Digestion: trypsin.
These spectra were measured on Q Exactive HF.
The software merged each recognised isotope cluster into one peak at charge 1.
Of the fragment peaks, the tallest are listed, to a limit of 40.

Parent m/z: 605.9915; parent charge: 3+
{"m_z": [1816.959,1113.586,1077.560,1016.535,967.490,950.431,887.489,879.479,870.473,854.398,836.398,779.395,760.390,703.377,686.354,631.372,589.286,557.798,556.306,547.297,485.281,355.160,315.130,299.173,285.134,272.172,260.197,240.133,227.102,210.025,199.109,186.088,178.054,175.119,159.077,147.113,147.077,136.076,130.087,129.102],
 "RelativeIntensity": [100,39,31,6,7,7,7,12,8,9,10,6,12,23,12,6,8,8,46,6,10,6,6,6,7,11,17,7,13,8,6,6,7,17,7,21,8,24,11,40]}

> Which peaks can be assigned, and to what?
147.113: y1, 260.197: y2, 631.372: y5, 887.489: y7, 1016.535: y8, 1113.586: y9, 556.306: b5, 703.377: b6, 129.102: y1-H2O, 130.087: y1-NH3, 870.473: y7-NH3, 240.133: b2-H2O, 686.354: b6-NH3, 299.173: int ANL, 315.130: int EAN, 355.160: int PEQ

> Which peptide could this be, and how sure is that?
* KEANLFPEQQNKEIK, confident

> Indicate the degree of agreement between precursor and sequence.
The calculated m/z equals 605.9915; accordingly, the error equals 0.0 ppm.

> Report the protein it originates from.
Large ribosomal subunit protein eL6A (RPL6A, Q02326, Saccharomyces cerevisiae), residues 117 to 131.

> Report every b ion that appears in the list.
b5 and b6.

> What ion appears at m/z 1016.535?
m/z 1016.535 is y8: the last 8 residues (EQQNKEIK), charge 1+.